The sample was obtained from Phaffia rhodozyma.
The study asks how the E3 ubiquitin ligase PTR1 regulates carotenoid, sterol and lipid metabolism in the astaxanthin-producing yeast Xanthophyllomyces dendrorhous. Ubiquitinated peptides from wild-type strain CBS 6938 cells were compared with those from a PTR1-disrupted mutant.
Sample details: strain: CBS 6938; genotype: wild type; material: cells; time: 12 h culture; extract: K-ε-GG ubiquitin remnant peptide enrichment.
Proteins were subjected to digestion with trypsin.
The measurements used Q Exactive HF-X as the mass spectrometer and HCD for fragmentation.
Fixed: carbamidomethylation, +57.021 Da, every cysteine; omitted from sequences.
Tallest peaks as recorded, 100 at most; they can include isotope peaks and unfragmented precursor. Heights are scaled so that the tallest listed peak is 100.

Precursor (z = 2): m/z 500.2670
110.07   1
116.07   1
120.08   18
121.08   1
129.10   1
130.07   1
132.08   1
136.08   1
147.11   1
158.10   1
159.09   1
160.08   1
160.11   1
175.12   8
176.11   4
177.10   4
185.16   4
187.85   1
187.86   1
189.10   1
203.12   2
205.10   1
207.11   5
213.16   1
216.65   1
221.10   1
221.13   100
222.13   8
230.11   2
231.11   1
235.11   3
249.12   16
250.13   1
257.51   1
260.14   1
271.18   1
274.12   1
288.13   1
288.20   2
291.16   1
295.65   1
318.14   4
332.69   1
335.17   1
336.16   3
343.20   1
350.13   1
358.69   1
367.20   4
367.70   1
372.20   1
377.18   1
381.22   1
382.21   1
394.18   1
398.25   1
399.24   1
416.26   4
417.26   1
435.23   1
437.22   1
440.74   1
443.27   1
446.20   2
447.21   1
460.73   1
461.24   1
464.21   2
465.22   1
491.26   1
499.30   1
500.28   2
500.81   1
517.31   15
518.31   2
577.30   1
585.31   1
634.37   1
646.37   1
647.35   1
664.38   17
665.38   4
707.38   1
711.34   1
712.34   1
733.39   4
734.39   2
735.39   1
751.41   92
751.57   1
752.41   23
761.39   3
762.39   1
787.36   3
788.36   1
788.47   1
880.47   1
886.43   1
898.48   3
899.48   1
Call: TFSFTQIR, 0.99
Molecular formula: C46H70N12O13
Error: +0.9 ppm
Explained intensity: 85%
Cleavages seen: 7 of 7
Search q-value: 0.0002
Protein match: Phosphoinositide phosphatase SAC1 (A0A0F7SKH9)
Location: 472-479
Protein's organism: Phaffia rhodozyma
Measured neutral mass: 998.519 Da
Fragment annotation:
120.08	imm. F
121.08	imm. F 13C
175.12	y1
207.11	internal FS-CO
221.13	a2
222.13	a2 13C
230.11	internal TQ
231.11	b2-H2O
235.11	internal FS
249.12	b2
250.13	b2 13C
271.18	y2-NH3
288.20	y2
318.14	b3-H2O
332.69	y5++
336.16	b3
343.20	internal TQI
367.20	y6-H2O++
367.70	y6-H2O++ 13C
377.18	internal FTQ
398.25	y3-H2O
399.24	y3-NH3
416.26	y3
417.26	y3 13C
440.74	y7-H2O++
464.21	internal SFTQ
465.22	internal SFTQ 13C
491.26	p-H2O++
499.30	y4-H2O
517.31	y4
518.31	y4 13C
646.37	y5-H2O
647.35	y5-NH3
664.38	y5
665.38	y5 13C
733.39	y6-H2O
734.39	y6-NH3
735.39	y6-NH3 13C
751.41	y6
752.41	y6 13C
880.47	y7-H2O
898.48	y7
899.48	y7 13C